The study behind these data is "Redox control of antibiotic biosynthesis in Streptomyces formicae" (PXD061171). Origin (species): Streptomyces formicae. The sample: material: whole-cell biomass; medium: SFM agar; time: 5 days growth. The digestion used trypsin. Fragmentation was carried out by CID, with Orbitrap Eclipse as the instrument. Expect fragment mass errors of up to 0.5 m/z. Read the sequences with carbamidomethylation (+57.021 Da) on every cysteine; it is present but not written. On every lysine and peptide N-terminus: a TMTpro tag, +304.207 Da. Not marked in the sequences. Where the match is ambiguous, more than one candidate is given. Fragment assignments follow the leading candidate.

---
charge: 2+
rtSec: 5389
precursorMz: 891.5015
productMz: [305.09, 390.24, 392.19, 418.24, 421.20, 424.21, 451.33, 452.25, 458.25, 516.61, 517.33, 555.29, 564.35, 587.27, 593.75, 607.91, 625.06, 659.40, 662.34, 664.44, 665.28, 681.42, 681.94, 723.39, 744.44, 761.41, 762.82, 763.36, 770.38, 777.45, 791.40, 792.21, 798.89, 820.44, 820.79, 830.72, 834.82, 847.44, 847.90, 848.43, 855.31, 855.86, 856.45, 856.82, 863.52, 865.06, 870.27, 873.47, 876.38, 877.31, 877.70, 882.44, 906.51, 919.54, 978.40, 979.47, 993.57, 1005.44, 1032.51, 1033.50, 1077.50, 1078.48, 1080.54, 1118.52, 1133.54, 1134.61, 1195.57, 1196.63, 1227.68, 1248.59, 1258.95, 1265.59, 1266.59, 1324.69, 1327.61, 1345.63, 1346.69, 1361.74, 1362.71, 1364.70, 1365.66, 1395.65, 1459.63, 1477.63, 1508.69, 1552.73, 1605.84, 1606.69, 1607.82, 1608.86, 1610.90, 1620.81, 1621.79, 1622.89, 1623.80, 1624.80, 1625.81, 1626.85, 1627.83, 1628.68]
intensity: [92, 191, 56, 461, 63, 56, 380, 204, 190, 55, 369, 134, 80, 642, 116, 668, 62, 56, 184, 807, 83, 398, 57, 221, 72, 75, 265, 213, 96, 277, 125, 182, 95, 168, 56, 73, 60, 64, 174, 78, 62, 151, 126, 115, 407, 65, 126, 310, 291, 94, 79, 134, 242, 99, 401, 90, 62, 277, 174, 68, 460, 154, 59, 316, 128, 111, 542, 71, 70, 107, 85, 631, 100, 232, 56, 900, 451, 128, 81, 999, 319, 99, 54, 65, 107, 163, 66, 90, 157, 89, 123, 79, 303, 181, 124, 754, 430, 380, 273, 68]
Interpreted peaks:
458.25  y4
587.27  y5
876.38  y8
1005.44  y9
1118.52  y10
1265.59  y11
1364.70  y12
418.24  b1
517.33  b2
664.44  b3
777.45  b4
906.51  b5
993.57  b6
1080.54  b7
1195.57  b8
1324.69  b9
1395.65  b10
1508.69  b11
1607.82  b12
1248.59  y11-NH3
390.24  a1
882.44  precursor-H2O++
665.28  b3 isotope
877.31  y8 isotope
1196.63  b8 isotope
1266.59  y11 isotope
1365.66  y12 isotope
1608.86  b12 isotope
Best candidate: IVFLESSDEALVR (99%)
Mods: only the fixed ones
Chemical formula: C74[13C]7H133N17[15N]2O25
Calculated mass: 1780.9896 Da
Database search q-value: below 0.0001
Precursor neutral mass: 1780.988 Da
Order not fixed by the main ion series: none